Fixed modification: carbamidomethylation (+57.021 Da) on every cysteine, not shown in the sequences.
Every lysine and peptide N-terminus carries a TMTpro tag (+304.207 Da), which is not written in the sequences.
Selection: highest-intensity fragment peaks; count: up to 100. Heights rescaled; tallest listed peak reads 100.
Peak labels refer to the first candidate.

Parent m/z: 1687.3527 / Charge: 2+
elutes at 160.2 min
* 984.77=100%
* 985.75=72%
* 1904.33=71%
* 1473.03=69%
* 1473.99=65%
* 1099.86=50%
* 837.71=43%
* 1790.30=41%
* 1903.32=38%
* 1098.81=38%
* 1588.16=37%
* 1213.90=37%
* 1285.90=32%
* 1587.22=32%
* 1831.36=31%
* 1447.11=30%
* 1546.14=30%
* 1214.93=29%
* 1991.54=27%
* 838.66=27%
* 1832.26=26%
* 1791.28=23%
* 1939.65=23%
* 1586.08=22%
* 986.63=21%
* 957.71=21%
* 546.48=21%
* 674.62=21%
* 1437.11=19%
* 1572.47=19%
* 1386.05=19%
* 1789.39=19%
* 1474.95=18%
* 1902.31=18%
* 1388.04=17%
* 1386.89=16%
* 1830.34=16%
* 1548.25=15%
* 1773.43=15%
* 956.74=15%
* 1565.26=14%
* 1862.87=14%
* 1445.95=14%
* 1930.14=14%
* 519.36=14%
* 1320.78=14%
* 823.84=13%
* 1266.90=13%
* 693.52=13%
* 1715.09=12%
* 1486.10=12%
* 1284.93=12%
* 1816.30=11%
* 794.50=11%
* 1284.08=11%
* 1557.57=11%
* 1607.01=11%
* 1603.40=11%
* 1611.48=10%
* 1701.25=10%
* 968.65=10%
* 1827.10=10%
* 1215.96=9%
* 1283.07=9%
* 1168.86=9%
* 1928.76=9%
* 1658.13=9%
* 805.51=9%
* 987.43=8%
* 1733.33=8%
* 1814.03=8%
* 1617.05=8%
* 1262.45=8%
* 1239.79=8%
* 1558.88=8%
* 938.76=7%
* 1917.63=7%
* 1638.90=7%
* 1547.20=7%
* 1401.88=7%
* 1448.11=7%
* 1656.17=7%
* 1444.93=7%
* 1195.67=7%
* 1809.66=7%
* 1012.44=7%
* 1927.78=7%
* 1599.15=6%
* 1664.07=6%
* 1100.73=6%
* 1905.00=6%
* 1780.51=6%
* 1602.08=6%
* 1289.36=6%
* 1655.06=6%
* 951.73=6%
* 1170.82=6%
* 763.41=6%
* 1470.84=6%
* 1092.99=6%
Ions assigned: 693.52 is y3 +LEK, 951.73 is y5 +EE, 1098.81 is y6 +F, 1213.90 is y7 +D, 1284.93 is y8 +A, 1386.05 is y9 +T, 1473.03 is y10 +S, 1586.08 is y11 +I, 546.48 is b2 +IQ, 674.62 is b3 +Q, 837.71 is b4 +Y, 984.77 is b5 +F, 1168.86 is b7 +PS, 1445.95 is b9 +NY, 1902.31 is b13, 1266.90 is y8-18, 1656.17 is b11-18, 956.74 is a5, 838.66 is b4 iso1, 985.75 is b5 iso1, 1214.93 is y7 iso1, 1386.89 is y9 iso1, 1473.99 is y10 iso1
Rank 1: IQQYFPSNYVEDISTADFEELEK
P(correct): 99%
Modifications: only the fixed ones
Elemental formula: C141[13C]14H231N29[15N]4O50
Source protein: 1-phosphatidylinositol 4,5-bisphosphate phosphodiesterase gamma-2 (PLCG2, P16885)
Residues: 815-837
Species: Homo sapiens
Neutral mass: 3372.691 Da
Order taken from the database: I1-Q2, P6-S7, N8-Y9, V10-D12, L21-K23

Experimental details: Derived from Homo sapiens. Conditions of this sample: strain: Ramos; material: cells. Digestion protease: trypsin. Spectra were acquired by CID fragmentation. Fragment masses are of low resolution, good to about 0.5 m/z.